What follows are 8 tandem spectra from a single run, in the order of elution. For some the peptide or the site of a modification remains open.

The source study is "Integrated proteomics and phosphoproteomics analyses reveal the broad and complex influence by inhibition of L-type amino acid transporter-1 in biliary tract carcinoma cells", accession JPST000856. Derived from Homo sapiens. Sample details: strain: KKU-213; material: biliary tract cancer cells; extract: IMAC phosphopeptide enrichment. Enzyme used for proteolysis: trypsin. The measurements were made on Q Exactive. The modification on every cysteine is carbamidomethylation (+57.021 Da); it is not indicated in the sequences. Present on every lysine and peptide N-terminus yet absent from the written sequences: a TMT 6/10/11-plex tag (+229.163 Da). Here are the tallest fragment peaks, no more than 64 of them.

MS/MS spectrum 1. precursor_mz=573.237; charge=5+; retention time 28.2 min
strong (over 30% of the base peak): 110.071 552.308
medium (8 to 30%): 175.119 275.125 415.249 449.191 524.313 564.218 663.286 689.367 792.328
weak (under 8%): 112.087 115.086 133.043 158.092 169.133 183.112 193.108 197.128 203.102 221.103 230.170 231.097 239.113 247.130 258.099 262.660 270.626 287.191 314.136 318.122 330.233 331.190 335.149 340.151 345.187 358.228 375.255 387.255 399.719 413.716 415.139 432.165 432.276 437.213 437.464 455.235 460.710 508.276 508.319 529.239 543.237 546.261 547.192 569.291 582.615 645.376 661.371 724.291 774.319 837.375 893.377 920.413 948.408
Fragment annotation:
mz,ion
175.119,y1 +R
335.149,y2 +C
449.191,y3 +N
564.218,y4 +D
663.286,y5 +V
792.328,y6 +E
893.377,y7 +T
287.191,b1 +G
358.228,b2 +A
415.249,b3 +G
552.308,b4 +H
689.367,b5 +H
345.187,b5++
413.716,b6++ +H
158.092,y1-NH3
318.122,y2-NH3
432.165,y3-NH3
547.192,y4-NH3
774.319,y6-H2O
455.235,b7-H3PO4++
569.291,b9-H3PO4++
330.233,a2
387.255,a3
524.313,a4
661.371,a5
203.102,internal TE-CO
221.103,internal HT-H2O
231.097,internal TE
239.113,internal HT
247.130,internal HH-CO
275.125,internal HH
110.071,imm H
112.087,imm R-NH3
133.043,imm C(cam)
230.170,whole tag
Rank 1: GAGHHHT(+79.97)LDS(+79.97)CRGGHTEVDNCR - 0.95
Monoisotopic mass: 2861.1476 Da; Matched intensity: 83%

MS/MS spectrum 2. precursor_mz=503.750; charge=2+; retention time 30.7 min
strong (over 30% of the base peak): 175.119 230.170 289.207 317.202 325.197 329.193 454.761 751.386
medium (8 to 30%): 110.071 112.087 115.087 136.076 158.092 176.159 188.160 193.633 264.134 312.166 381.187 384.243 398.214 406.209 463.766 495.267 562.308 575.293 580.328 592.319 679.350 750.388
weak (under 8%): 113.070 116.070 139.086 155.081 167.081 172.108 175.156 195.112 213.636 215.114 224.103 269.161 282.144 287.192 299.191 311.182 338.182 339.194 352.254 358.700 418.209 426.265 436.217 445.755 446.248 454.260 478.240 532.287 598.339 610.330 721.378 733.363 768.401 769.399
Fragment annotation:
mz,ion
175.119,y1 +R
329.193,y3 +PG
317.202,b1 +S
158.092,y1-NH3
215.114,y2-NH3
311.182,y3-H2O
312.166,y3-NH3
398.214,y4-H3PO4
495.267,y5-H3PO4
592.319,y6-H3PO4
580.328,b4-H3PO4
289.207,a1
454.761,prec-H3PO4++
155.081,internal PG
195.112,internal PP
112.087,imm R-NH3
230.170,whole tag
Rank 1: SPPS(+79.97)PGR - 0.99
Monoisotopic mass: 1005.4848 Da; Matched intensity: 53%

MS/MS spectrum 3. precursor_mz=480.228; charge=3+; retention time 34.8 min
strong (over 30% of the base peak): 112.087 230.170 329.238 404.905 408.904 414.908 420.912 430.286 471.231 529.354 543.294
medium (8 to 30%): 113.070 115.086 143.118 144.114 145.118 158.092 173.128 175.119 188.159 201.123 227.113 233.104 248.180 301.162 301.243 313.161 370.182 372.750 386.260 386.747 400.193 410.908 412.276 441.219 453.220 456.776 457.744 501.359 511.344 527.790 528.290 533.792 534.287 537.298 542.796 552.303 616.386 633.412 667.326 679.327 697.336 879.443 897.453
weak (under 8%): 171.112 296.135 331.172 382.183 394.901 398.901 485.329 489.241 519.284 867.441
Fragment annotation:
mz,ion
175.119,y1 +R
329.238,b1 +V
430.286,b2 +T
529.354,b3 +V
616.386,b4 +S
386.747,b5++ +R
158.092,y1-NH3
331.172,y3-H3PO4
412.276,b2-H2O
511.344,b3-H2O
456.776,b7-H3PO4++
301.243,a1
501.359,a3
112.087,imm R-NH3
230.170,whole tag
Rank 1: VTVSRAS(+79.97)SS(+79.97)R - 0.60; or VTVSRAS(+79.97)S(+79.97)SR - 0.35
Protein: Lamin-B1 (LMNB1, P20700); Residues: 398-407; Taxon: Homo sapiens

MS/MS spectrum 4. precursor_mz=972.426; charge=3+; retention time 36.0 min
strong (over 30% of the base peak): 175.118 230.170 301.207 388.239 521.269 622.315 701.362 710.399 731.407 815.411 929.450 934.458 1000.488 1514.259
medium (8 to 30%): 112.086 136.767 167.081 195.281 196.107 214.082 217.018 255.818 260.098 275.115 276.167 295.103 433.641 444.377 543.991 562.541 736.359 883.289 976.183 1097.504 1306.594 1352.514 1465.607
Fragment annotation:
mz,ion
175.118,y1 +R
276.167,y2 +T
521.269,y5 +SGT
622.315,y6 +T
736.359,y7 +N
934.458,y9 +PT
1306.594,y14
301.207,b1 +A
388.239,b2 +S
701.362,b5 +PSE
815.411,b6 +N
929.450,b7 +N
1000.488,b8 +A
1097.504,b10-NH3
112.086,imm R-NH3
230.170,whole tag
Rank 1: ASPSENNAGGGS(+79.97)PSSGSGGNPTNTSGTTR - 0.60; or ASPSENNAGGGSPSS(+79.97)GSGGNPTNTSGTTR - 0.15; or ASPSENNAGGGSPS(+79.97)SGSGGNPTNTSGTTR - 0.10
Protein: SNF-related serine/threonine-protein kinase (SNRK, Q9NRH2); Residues: 596-624; Taxon: Homo sapiens

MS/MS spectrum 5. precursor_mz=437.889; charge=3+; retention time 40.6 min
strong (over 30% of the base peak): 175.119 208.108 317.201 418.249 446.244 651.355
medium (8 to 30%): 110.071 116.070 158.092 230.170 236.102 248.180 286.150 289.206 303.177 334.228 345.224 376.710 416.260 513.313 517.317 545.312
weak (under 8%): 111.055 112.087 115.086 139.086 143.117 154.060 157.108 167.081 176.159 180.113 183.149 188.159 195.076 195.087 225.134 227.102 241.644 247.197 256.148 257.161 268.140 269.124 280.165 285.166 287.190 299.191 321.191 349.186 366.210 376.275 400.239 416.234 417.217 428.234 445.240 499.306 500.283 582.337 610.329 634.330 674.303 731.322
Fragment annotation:
mz,ion
175.119,y1 +R
303.177,y2 +Q
416.260,y3 +I
513.313,y4 +P
257.161,y4++
317.201,b1 +S
446.244,b2 +E
545.312,b3 +V
157.108,y1-H2O
158.092,y1-NH3
285.166,y2-H2O
286.150,y2-NH3
582.337,y5-H3PO4
428.234,b2-H2O
289.206,a1
418.249,a2
517.317,a3
112.087,imm R-NH3
230.170,whole tag
Rank 1: SEVSS(+79.97)PIQR - 0.85; or SEVS(+79.97)SPIQR - 0.15
Monoisotopic mass: 1310.6434 Da; Matched intensity: 57%; Protein: Pleckstrin homology domain-containing family A member 5 (PLEKHA5, Q9HAU0); Residues: 564-572; Taxon: Homo sapiens

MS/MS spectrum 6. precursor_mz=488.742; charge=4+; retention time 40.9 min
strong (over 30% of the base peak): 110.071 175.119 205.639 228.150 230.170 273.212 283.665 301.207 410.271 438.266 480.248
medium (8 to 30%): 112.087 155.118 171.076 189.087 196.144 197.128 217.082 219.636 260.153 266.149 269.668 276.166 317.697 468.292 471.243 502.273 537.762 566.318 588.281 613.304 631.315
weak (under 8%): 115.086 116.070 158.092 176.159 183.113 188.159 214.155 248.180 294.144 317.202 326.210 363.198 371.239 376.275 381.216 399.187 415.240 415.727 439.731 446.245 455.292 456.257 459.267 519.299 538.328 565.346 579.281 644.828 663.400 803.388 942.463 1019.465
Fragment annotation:
mz,ion
175.119,y1 +R
519.299,y4 +STR
260.153,y4++
381.216,y6++ +LE
301.207,b1 +A
438.266,b2 +H
219.636,b2++
566.318,b3 +Q
283.665,b3++
158.092,y1-NH3
415.240,y3-NH3
502.273,y4-NH3
631.315,y5-NH3
415.727,y7-H3PO4++
480.248,y8-H3PO4++
537.762,y9-H3PO4++
588.281,y10-H3PO4++
644.828,y11-H3PO4++
439.731,b6-NH3++
273.212,a1
410.271,a2
538.328,a3
171.076,internal ST-H2O
189.087,internal ST
217.082,internal TD
110.071,imm H
112.087,imm R-NH3
230.170,whole tag
Rank 1: AHQITDES(+79.97)LESTRR - 0.99
Monoisotopic mass: 1950.9363 Da; Matched intensity: 65%; Protein: Synaptosomal-associated protein 23 (SNAP23, O00161); Residues: 13-26; Taxon: Homo sapiens

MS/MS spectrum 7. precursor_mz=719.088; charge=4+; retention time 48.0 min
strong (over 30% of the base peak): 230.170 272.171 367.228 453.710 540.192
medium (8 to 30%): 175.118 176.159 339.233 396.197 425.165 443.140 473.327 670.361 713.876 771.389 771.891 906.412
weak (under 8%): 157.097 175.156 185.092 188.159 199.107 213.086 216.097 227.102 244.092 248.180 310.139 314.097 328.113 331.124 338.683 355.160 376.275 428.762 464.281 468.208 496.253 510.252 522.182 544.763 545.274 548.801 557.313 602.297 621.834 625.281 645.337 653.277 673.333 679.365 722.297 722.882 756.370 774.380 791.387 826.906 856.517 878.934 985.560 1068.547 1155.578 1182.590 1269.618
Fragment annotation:
mz,ion
175.118,y1 +R
272.171,y2 +P
367.228,b1 +H
464.281,b2 +P
338.683,b4++ +PD
791.387,b5 +D
396.197,b5++
906.412,b6 +D
453.710,b6++
510.252,b7++ +L
856.517,y6-H3PO4
428.762,y6-H3PO4++
985.560,y7-H3PO4
557.313,y8-H3PO4++
621.834,y9-H3PO4++
670.361,y10-H3PO4++
713.876,y11-H3PO4++
771.389,y12-H3PO4++
878.934,y14-H3PO4++
544.763,b8-H2O++
339.233,a1
157.097,internal SP-CO
185.092,internal SP
199.107,internal PE-CO
213.086,internal PD
216.097,internal SQ
227.102,internal PE
244.092,internal QD
310.139,internal PPD
328.113,internal PDD
331.124,internal SQD
355.160,internal PEQ
425.165,internal PPDD
443.140,internal PDDD
540.192,internal PPDDD
653.277,internal PPDDDL
230.170,whole tag
771.891,y12-H3PO4++ iso1
Rank 1: HPPDDDLSQDSPEQEASKS(+79.97)PR - 0.90; or HPPDDDLSQDSPEQEAS(+79.97)KSPR - 0.05
Monoisotopic mass: 2872.3282 Da; Matched intensity: 81%; Protein: Forkhead box protein J2 (FOXJ2, Q9P0K8); Residues: 154-174; Taxon: Homo sapiens

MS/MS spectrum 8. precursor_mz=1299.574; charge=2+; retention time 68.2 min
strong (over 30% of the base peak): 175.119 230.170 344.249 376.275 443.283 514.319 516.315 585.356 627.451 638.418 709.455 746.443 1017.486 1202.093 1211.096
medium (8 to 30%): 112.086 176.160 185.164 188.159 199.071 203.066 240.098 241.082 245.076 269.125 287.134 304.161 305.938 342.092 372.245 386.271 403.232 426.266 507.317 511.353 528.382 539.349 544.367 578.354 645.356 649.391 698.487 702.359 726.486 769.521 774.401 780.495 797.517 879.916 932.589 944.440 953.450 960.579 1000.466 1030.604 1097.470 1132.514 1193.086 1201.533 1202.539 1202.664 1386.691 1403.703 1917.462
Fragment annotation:
mz,ion
175.119,y1 +R
304.161,y2 +E
403.232,y3 +V
516.315,y4 +L
645.356,y5 +E
774.401,y6 +E
1017.486,y8 +NE
1132.514,y9 +D
386.271,b1 +R
726.486,b5
797.517,b6 +A
960.579,b7 +Y
287.134,y2-NH3
1000.466,y8-NH3
1201.533,y10-H3PO4
426.266,b2-NH3
539.349,b3-NH3
638.418,b4-NH3
709.455,b5-NH3
780.495,b6-NH3
528.382,a3
698.487,a5
769.521,a6
932.589,a7
112.086,imm R-NH3
230.170,whole tag
1202.539,y10-H3PO4 iso1
Rank 1: RGLVAAYS(+79.97)GDS(+79.97)DNEEELVER - 0.95
Monoisotopic mass: 2597.1251 Da; Matched intensity: 43%; Protein: RNA-binding protein 5 (RBM5, P52756); Residues: 614-633; Taxon: Homo sapiens